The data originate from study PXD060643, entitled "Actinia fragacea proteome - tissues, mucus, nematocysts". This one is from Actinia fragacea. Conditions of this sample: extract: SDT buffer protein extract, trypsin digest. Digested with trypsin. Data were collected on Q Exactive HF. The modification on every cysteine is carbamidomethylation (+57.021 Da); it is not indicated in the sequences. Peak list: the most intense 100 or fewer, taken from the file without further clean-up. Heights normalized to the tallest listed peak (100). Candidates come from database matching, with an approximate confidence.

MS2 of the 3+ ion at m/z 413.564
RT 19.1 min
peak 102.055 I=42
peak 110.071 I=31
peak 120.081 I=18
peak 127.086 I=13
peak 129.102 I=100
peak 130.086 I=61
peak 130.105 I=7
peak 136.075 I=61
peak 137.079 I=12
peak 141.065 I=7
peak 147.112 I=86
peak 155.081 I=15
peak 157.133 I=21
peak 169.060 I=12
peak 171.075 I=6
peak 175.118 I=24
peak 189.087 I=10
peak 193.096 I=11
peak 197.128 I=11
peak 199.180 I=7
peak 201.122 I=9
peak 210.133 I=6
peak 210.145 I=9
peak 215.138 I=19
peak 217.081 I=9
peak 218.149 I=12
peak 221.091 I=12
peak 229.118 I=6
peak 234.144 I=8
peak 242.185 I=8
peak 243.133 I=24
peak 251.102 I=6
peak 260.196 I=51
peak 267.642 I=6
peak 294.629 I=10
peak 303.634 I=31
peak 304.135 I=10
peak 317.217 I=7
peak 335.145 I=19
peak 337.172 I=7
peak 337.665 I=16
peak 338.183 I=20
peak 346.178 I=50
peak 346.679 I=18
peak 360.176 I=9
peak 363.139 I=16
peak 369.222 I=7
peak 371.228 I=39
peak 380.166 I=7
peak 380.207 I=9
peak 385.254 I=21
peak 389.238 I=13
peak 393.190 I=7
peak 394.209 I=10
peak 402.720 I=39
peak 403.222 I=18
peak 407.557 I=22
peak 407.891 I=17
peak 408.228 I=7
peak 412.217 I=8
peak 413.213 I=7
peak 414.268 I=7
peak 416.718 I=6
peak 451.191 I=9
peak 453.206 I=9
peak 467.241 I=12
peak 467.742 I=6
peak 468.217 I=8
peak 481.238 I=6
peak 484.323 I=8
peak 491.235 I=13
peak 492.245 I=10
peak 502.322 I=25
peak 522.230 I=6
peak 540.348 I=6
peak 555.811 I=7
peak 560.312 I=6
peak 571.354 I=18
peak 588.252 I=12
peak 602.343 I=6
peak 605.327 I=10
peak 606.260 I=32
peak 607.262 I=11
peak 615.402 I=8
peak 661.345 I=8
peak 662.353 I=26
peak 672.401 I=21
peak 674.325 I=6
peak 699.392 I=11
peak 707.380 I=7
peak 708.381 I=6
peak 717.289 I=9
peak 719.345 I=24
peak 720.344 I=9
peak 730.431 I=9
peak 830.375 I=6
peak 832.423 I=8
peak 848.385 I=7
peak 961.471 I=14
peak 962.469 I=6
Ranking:
#1 EGGHKDLLEIK (99%)
Mods: none; Matched intensity: 46%; Precursor neutral mass: 1237.670 Da; Residues whose order the peaks leave open: E1-K5
Fragment assignments: 102.055 [a1]; 110.071 [H immonium]; 129.102 [y1-H2O]; 130.086 [y1-NH3]; 130.105 [y1-H2O isotope]; 147.112 [y1]; 169.060 [b2-H2O]; 242.185 [y2-H2O]; 260.196 [y2]; 303.634 [b6-H2O 2+]; 304.135 [b6-H2O 2+ isotope]; 360.176 [b7-H2O 2+]; 363.139 [b4-H2O]; 371.228 [y3-H2O]; 389.238 [y3]; 407.557 [p-H2O 3+]; 407.891 [p-H2O 3+ isotope]; 408.228 [p-H2O 3+ 2nd isotope]; 416.718 [b8-H2O 2+]; 481.238 [b9-H2O 2+]; 491.235 [b5-H2O]; 502.322 [y4]; 606.260 [b6-H2O]; 607.262 [b6-H2O isotope]; 615.402 [y5]; 719.345 [b7-H2O]; 720.344 [b7-H2O isotope]; 730.431 [y6]; 832.423 [b8-H2O]; 961.471 [b9-H2O]; 962.469 [b9-H2O isotope]